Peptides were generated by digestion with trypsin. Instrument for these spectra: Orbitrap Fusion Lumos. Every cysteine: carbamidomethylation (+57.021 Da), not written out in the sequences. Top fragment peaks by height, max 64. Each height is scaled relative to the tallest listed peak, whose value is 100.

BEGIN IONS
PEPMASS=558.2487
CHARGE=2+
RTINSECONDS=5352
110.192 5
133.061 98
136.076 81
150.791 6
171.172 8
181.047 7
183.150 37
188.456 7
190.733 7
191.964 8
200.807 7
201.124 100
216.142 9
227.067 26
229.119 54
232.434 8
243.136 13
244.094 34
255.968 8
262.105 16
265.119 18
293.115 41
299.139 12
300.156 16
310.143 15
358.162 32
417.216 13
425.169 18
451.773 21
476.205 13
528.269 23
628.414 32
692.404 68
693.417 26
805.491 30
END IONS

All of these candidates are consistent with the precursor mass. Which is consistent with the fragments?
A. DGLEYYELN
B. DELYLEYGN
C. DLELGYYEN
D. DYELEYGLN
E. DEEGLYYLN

C, that is, DLELGYYEN. Per candidate, the matched b and y ions number 1 for A, 2 for B, 6 for C, 1 for D and 1 for E.

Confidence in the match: confident
Peaks accounted for: 133.06: y1 | 136.08: imm. Y | 201.12: a2 | 229.12: b2 | 243.14: int LE | 244.09: y2-H2O | 262.11: y2 | 265.12: int YE-CO | 293.12: int YE | 300.16: int ELG | 358.16: b3 | 425.17: y3 | 528.27: b5